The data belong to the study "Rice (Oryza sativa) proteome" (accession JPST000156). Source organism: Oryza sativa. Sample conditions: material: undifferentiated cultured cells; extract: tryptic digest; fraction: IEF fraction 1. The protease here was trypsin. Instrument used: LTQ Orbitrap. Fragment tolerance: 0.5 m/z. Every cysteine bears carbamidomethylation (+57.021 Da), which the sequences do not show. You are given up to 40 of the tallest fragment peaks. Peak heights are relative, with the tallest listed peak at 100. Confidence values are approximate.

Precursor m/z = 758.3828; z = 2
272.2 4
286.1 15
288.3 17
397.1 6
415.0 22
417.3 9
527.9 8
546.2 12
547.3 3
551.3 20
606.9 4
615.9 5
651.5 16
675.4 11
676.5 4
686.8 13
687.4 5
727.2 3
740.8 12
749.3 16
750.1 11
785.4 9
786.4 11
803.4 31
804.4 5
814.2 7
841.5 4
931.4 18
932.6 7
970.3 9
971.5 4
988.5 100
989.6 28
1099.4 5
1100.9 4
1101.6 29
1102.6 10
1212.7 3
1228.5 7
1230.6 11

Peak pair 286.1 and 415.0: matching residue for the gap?
Peak-to-peak difference 128.9; matches glutamate (E), residue mass 129.0.

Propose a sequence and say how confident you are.
#1 (+42.01)-TAAEIGKQEEELR (prob. 99%)

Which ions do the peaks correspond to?
988.5 y8
803.4 y6
1101.6 y9
989.6 y8 isotope
415.0 b4
551.3 y9(2+)
931.4 y7
288.3 y2
651.5 y11(2+)
749.3 prec-H2O(2+)
286.1 b3
686.8 y12(2+)
546.2 y4
675.4 y5
1230.6 y10
786.4 y6-NH3
1102.6 y9 isotope
970.3 b9
785.4 y6-H2O
417.3 y3
1228.5 b11
397.1 b4-H2O
615.9 y10(2+)
804.4 y6 isotope
1099.4 b10
606.9 y10-H2O(2+)
676.5 y5 isotope
841.5 b8
547.3 y4 isotope
1212.7 y10-H2O

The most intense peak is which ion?
The ion y8 accounts for m/z 988.5: the last 8 residues (GKQEEELR), charge 1+.

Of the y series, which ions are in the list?
y2, y3, y4, y5, y6, y7, y8, y9, y10, y11 and y12.